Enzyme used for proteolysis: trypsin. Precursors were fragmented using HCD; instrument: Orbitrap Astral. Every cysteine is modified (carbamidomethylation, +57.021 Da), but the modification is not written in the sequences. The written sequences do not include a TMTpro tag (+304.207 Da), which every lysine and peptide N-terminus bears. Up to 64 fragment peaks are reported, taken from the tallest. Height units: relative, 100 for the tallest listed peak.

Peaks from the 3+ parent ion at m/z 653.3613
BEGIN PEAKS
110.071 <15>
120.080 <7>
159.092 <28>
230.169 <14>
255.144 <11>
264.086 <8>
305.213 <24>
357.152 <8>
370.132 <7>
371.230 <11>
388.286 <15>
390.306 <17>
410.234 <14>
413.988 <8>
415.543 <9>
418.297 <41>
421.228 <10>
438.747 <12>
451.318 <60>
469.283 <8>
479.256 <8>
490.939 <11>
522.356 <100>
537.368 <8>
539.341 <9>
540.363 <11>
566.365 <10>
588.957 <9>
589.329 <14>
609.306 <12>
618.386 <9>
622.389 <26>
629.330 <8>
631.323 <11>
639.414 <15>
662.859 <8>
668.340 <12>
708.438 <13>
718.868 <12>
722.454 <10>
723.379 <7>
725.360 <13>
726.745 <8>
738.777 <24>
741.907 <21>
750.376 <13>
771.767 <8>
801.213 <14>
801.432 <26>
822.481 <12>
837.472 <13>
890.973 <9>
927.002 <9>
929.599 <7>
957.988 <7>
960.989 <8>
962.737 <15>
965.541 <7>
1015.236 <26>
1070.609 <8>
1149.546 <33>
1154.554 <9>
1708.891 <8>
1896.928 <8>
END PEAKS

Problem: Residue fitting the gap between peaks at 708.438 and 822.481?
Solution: The peaks are 114.043 apart, matching asparagine (N) with residue mass 114.043.

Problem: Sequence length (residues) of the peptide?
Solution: A total of 13 residues.

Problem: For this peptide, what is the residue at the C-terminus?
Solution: Lysine, K.

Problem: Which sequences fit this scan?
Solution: IFGQSGAGNNWAK, very strong, 99%

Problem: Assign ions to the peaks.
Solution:
mz,ion
451.318,y1+ +K
522.356,y2+ +A
708.438,y3+ +W
822.481,y4+ +N
418.297,b1+ +I
622.389,b3+ +FG
837.472,b5+ +QS
965.541,b7+ +GA
390.306,a1+
537.368,a2+
357.152,internal AGNN
120.080,Imm-F
159.092,Imm-W
305.213,cleaved tag

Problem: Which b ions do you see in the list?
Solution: b1, b3, b5 and b7.

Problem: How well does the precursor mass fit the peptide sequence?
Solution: Since the calculated m/z is 653.3628, the error works out to -2.4 ppm.

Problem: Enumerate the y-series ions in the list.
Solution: y1, y2, y3 and y4.

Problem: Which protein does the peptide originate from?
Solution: Tubulin beta-3 chain (TUBB3, Q13509), residues 91 to 103.